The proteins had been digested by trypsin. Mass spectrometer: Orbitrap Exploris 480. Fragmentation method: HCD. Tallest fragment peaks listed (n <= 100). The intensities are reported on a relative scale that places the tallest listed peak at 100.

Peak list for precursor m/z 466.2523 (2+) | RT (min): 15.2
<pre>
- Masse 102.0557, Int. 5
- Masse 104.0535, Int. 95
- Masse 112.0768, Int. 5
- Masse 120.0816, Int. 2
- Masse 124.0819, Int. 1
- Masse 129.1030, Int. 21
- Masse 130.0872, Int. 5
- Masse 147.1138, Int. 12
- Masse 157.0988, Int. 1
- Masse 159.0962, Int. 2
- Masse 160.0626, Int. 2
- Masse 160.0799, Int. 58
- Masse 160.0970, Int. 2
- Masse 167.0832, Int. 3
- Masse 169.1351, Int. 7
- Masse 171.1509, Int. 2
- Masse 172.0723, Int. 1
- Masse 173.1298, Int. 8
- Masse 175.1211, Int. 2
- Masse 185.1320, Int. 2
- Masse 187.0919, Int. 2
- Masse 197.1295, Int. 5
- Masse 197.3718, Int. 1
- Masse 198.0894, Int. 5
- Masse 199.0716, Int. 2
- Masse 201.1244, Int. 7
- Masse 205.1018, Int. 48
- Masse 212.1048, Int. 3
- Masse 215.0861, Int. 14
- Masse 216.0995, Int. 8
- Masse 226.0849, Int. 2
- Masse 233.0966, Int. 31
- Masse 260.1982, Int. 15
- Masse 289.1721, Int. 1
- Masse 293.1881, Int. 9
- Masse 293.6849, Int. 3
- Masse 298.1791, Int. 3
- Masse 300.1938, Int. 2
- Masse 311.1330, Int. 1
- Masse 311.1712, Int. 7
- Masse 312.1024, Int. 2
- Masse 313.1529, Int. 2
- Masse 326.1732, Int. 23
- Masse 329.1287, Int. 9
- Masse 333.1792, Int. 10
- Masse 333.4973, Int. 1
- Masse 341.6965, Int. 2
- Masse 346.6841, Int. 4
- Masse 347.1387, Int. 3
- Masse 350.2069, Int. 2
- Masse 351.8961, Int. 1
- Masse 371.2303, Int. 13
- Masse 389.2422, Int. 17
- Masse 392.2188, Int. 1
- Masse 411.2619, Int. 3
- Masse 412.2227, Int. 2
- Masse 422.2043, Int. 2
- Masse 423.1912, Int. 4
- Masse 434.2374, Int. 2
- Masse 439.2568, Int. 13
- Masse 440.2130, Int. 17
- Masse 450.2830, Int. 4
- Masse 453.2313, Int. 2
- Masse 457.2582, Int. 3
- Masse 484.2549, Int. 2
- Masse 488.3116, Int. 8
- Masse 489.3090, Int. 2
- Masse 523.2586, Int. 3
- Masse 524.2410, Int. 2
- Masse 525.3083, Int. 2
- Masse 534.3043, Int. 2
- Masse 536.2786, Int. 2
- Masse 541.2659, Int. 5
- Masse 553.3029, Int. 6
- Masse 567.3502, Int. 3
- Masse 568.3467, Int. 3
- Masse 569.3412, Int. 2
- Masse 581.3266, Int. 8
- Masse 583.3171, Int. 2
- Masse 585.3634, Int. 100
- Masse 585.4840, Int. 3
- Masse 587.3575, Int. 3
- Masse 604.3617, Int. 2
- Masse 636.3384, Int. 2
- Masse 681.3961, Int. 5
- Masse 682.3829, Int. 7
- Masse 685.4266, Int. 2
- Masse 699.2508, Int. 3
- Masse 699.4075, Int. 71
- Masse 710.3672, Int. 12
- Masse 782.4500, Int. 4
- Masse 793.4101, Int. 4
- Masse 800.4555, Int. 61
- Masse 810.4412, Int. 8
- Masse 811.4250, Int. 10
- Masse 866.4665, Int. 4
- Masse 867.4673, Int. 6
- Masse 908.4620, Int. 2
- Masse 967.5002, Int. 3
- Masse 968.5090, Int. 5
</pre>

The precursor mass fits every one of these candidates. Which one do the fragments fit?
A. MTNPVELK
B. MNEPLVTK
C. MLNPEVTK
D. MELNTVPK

MTNPVELK, labeled A.

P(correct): 99%
Ions assigned:
y1 +K: 147.11
y2 +L: 260.20
y3 +E: 389.24
y4 +V: 488.31
y5 +P: 585.36
y5^2+: 293.19
y6 +N: 699.41
y6^2+: 350.21
y7 +T: 800.46
b2 +MT: 233.10
b3 +N: 347.14
y1-H2O: 129.10
y1-NH3: 130.09
y3-H2O: 371.23
y5-H2O: 567.35
y6-H2O: 681.40
y6-NH3: 682.38
y6-NH3^2+: 341.70
y7-H2O: 782.45
y7-NH3^2+: 392.22
b2-H2O: 215.09
b3-H2O: 329.13
a2: 205.10
int PV-CO: 169.14
int PV: 197.13
int TN-H2O: 198.09
int NP: 212.10
int TN: 216.10
int NPV: 311.17
int TNP: 313.15
int PVE: 326.17
int TNPV: 412.22
int PVEL: 439.26
int NPVE: 440.21
Imm-E: 102.06
Imm-M: 104.05
Likely interfering peptide: KTVVTGVEMFRK (3+), giving y3 450.28, y4 581.33, b7 685.43, y5 710.37